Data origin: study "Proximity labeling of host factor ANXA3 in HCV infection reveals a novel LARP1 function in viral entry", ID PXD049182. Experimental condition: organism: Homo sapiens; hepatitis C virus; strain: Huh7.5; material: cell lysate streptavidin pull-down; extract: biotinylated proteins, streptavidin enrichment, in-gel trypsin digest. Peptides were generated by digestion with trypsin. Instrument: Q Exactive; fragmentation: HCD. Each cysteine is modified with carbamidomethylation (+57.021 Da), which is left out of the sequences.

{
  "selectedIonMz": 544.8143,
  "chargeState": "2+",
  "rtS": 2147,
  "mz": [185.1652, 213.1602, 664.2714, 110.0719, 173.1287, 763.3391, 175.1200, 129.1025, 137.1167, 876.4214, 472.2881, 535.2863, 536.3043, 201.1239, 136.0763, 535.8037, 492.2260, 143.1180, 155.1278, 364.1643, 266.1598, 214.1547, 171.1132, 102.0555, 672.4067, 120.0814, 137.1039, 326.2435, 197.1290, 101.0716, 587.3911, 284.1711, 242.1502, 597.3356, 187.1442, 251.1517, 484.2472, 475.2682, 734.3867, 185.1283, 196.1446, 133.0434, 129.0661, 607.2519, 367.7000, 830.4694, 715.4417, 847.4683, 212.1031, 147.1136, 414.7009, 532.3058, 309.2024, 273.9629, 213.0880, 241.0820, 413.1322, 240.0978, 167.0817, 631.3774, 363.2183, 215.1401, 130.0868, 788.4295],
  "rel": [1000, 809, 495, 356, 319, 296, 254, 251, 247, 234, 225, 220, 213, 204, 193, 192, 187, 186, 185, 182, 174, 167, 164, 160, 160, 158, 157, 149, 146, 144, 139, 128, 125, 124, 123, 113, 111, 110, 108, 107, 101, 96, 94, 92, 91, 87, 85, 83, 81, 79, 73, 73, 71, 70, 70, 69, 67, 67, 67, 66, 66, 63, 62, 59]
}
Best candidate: QLLHLAEEK(+8) - 0.90
Mods: a heavy SILAC label on K9 | Chemical formula: C42[13C]6H81N11[15N]2O15 | Monoisotopic mass: 1087.6117 Da | Mass error: +2.1 ppm | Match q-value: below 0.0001
Annotation: 101.0716 a1, 102.0555 Imm-E, 110.0719 Imm-H, 137.1167 y1-H2O, 155.1278 y1, 214.1547 a2, 242.1502 b2, 266.1598 y2-H2O, 284.1711 y2, 367.7000 y6^2, 475.2682 b4-NH3, 484.2472 y4, 535.8037 precursor-H2O^2, 536.3043 precursor-NH3^2, 597.3356 y5, 734.3867 y6, 788.4295 b7-NH3, 847.4683 y7